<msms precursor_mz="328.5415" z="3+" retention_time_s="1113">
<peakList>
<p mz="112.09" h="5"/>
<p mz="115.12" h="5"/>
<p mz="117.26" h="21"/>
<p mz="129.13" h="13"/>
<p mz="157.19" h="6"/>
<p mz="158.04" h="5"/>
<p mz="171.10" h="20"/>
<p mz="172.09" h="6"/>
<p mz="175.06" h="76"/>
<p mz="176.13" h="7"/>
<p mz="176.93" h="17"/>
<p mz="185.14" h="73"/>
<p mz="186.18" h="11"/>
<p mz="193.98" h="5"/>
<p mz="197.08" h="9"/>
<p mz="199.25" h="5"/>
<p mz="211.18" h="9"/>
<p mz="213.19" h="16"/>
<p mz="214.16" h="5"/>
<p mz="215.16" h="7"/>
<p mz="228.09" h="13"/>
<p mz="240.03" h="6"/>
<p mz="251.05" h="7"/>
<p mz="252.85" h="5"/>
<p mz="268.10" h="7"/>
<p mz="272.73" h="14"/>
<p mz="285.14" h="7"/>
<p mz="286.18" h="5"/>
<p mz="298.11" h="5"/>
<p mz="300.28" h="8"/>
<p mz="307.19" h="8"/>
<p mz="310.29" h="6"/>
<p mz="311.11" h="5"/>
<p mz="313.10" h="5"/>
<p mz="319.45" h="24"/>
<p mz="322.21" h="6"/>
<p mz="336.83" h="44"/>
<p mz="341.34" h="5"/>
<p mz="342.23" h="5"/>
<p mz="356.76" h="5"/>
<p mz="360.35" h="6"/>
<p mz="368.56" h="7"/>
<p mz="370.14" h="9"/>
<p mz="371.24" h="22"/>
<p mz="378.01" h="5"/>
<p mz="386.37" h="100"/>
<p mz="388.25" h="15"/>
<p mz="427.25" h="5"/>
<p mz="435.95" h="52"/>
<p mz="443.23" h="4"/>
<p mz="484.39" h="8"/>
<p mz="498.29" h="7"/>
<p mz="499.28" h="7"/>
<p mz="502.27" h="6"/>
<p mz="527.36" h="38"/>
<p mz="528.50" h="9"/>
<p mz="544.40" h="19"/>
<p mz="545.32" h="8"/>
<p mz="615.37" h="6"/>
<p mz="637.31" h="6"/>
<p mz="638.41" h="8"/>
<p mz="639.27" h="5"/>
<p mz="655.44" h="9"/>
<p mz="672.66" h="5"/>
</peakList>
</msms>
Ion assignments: 175.06 [y1 +R] | 388.25 [y3 +GR] | 544.40 [y5 +GV] | 272.73 [y5^2] | 336.83 [y6^2 +Q] | 386.37 [y7^2 +V] | 435.95 [y8^2 +V] | 213.19 [b2 +LV] | 371.24 [y3-17] | 185.14 [a2] | 545.32 [y5+i]
Sequence: LVVQGVGRR, 98%
Formula: C42H78N16O11; Explained intensity: 50%; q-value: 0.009; Neutral mass: 982.603 Da

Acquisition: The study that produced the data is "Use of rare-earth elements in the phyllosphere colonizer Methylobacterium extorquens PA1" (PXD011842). The sample was sourced from Methylorubrum extorquens PA1. Experimental condition: strain: PA1; material: bacterial cells. Digest: trypsin. Setup: Orbitrap Fusion, HCD. Fragment tolerance: 0.5 m/z.